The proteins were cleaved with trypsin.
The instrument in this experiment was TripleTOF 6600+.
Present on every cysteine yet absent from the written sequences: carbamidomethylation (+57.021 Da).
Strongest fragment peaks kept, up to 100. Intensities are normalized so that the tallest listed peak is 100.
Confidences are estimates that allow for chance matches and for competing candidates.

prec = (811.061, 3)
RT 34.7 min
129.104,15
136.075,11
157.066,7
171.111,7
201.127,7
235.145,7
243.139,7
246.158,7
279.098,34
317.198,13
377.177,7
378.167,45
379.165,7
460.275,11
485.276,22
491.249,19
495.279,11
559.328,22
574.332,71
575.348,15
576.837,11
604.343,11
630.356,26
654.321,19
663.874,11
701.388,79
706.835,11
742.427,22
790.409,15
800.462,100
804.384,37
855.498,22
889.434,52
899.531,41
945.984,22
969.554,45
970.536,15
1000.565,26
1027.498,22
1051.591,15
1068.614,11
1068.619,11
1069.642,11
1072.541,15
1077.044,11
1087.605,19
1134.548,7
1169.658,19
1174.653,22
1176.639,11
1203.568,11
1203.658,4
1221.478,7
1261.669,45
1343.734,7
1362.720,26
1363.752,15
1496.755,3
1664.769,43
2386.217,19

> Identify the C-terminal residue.
Lysine [K].

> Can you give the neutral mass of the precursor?
By the relation M = (m/z − 1.00728) × 3, M is 2430.161 Da.

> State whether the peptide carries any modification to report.
No, there is none to report.

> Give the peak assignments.
y16++ at 889.434, b3 at 378.167, y15 at 1664.769, y14++ at 804.384, b2 at 279.098, y17++ at 945.984, y18++ at 1027.498, b5 at 654.321, int(DVYL) at 491.249, y9 at 1072.541, Imm-Y at 136.075, y4 at 460.275, y19++ at 1077.044, y10 at 1203.568, y2-NH3 at 201.127, y20++ at 1134.548

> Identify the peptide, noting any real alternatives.
YDVYLLGPSGYMHFVNDELAK - high

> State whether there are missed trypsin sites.
None present.